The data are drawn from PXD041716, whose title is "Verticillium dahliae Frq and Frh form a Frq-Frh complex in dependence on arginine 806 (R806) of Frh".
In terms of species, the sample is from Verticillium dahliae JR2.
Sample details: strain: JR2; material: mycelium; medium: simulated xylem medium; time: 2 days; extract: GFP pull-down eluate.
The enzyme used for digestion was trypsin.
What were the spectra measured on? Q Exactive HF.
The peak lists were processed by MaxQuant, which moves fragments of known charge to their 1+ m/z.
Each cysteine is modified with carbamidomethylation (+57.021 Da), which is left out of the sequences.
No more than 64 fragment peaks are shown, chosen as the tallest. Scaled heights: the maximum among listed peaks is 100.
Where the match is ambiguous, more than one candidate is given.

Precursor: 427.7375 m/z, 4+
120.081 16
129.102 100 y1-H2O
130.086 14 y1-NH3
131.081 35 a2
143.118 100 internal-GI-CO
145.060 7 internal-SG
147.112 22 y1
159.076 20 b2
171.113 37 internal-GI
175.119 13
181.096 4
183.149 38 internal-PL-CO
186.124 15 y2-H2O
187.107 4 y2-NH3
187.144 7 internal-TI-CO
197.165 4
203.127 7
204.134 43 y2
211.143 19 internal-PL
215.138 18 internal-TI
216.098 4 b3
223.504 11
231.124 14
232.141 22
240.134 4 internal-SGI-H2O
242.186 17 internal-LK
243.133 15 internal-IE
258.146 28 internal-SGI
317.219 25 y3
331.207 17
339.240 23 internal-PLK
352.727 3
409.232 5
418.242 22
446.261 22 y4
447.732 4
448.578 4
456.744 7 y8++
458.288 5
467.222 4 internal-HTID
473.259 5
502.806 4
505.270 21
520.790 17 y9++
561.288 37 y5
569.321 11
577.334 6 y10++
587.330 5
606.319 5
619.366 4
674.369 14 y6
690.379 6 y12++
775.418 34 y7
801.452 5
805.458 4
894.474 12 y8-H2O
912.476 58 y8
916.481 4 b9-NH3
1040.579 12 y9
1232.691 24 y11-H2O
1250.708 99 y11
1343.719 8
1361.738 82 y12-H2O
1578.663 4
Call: ASGIEPLKHTIDELGK (confidence 99%)
Calculated mass: 1706.9203 Da
Bonds covered: 14 of 15
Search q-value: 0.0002
Neutral mass: 1706.921 Da
Stretches of unproven order: A1-S2